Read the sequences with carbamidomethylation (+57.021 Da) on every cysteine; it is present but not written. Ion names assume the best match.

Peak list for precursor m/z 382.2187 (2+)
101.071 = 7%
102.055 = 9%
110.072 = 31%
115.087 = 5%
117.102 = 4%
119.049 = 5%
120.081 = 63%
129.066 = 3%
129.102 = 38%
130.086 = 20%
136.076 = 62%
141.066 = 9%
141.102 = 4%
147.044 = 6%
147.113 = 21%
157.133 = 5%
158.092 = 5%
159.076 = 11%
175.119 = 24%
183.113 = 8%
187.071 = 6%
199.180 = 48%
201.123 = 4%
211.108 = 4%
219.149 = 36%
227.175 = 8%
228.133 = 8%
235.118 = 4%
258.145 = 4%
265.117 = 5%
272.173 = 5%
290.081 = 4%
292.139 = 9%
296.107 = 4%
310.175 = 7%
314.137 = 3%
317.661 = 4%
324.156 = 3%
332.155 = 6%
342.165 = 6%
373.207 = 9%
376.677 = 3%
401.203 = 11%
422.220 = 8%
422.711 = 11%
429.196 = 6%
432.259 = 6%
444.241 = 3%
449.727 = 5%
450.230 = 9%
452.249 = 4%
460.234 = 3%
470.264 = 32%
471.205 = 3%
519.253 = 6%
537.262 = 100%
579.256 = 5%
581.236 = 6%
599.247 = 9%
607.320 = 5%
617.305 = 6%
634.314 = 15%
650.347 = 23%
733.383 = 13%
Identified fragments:
537.262,y(5)
199.180,a(2)
175.119,y(1)
650.347,y(6)
450.230,y(4)
227.175,b(2)
332.155,y(3)-NH3
519.253,y(5)-H2O
158.092,y(1)-NH3
Peptide matches:
  IISTSSR, probability 0.75
  LLSTSSR, probability 0.10
  LISTSSR, probability 0.10
Leucine and isoleucine cannot be told apart here.
Precursor neutral mass: 762.423 Da

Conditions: Sampled organism(s): Mus musculus. Experimental condition: genotype: wild type; material: lung; extract: integral membrane fraction (carbonate-extracted); time: adult. For digestion, trypsin was used.